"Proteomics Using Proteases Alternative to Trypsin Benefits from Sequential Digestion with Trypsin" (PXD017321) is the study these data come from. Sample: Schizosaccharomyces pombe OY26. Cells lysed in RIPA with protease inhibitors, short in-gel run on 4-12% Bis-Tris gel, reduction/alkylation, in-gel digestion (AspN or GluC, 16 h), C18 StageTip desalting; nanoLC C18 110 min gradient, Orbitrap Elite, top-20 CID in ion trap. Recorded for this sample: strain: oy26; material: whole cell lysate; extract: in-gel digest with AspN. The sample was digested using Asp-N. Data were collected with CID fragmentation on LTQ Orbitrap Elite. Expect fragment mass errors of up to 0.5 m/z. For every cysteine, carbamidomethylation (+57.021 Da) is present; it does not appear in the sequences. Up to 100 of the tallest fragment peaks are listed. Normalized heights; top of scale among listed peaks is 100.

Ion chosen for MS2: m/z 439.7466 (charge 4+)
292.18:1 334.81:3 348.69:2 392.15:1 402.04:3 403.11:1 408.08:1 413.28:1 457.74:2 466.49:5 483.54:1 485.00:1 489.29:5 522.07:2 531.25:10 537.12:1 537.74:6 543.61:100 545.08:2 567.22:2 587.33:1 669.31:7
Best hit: GAYKYLEELAKKKQS
Posterior probability: 99%
Molecular formula: C80H130N20O24
Monoisotopic mass: 1754.9567 Da
Error: +0.3 ppm
Matched intensity: 80%
Cleavages seen: 5 of 14
Labelled peaks: [(466.49, "y8++"), (489.29, "y12+++"), (531.25, "y9++"), (543.61, "y13+++"), (669.31, "y11++")]